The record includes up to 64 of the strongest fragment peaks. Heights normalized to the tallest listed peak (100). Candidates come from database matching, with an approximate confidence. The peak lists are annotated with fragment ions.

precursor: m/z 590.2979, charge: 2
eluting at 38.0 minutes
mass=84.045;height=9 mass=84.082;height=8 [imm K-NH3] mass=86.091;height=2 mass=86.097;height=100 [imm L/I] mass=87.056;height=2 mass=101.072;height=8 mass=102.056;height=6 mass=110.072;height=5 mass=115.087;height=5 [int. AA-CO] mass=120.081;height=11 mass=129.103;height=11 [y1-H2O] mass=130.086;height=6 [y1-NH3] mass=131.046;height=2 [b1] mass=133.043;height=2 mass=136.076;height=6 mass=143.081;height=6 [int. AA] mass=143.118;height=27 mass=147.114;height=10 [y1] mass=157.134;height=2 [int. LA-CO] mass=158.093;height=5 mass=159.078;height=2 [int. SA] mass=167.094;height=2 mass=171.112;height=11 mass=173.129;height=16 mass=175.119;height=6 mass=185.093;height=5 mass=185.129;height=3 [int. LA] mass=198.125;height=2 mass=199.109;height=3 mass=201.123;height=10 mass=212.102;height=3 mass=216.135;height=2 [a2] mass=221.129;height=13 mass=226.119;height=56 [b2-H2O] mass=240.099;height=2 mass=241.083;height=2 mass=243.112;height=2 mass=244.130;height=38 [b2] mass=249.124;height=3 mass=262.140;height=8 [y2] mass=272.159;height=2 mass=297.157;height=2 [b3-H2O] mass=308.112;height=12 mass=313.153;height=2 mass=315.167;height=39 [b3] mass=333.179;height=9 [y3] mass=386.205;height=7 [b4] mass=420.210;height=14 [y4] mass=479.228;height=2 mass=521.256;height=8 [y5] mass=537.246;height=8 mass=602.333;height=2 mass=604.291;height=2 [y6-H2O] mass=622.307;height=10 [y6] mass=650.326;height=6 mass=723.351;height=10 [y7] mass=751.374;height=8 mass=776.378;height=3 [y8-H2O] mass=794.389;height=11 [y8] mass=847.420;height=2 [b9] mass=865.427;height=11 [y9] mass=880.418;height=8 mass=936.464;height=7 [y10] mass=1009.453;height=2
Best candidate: (+43.01)-SLAAATTTSADK
How sure: 90%
Alternative assignments: none
PTMs: carbamylation on the N-terminus
Chemical formula: C47H82N14O21
Matched intensity: 65%
Bond coverage: 11 of 11
From protein: Non-specific lipid-transfer protein 8 (LTP8, Q9ZPW9)
Neutral mass: 1178.581 Da
Stretches of unproven order: none

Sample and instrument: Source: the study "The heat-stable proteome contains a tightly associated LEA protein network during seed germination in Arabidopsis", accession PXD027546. The material is from Arabidopsis thaliana. The study follows Arabidopsis seed germination over 72 hours, from dry seed through 24, 36, 48, 60 and 72 hours after imbibition. It focuses on the heat-stable proteome, including late embryogenesis abundant proteins, alongside primary metabolites. Three biological replicates per time point were used for proteomics. Sample details: strain: Col-0; genotype: wild type; extract: heat-stable protein fraction. Peptides were generated by digestion with trypsin. Note that the data were acquired on Q Exactive HF with HCD fragmentation.